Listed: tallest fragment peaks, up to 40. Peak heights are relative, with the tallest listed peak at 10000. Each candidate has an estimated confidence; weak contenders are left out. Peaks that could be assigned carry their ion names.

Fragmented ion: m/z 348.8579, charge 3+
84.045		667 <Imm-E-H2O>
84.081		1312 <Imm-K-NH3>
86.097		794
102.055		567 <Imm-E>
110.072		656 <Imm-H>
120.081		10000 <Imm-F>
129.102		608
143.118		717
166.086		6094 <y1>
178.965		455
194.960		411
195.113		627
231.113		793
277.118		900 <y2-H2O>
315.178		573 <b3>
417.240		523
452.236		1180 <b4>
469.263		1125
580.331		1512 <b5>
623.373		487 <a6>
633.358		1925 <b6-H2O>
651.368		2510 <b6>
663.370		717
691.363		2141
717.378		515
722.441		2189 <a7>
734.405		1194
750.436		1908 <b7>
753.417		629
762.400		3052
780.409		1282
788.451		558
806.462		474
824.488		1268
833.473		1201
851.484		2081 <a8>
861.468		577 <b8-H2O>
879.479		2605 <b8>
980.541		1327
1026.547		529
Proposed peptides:
1. SARHKAVEF [99%]
Modifications: none
Precursor error: +0.6 ppm
Intensity explained: 64%
Bond coverage: 6 of 8
Protein match: Adenomatous polyposis coli protein (APC, P25054)
Protein's organism: Homo sapiens
Precursor neutral mass: 1043.552 Da

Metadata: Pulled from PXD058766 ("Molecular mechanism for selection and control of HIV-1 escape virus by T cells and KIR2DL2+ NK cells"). The study's record names Homo sapiens and Human immunodeficiency virus 1. Sample conditions: strain: CD4.221-C*12:02; material: B lymphoblastoid cells; treatment: HIV-1 NL4-3 PolV472A infection; genotype: virus Pol V472A mutant; time: 3 days post infection; extract: HLA class I peptides (W6/32 immunoprecipitation); fraction: even fraction pool. The spectra come from peptides that were not subjected to protease digestion. The measurements were made on Q Exactive HF.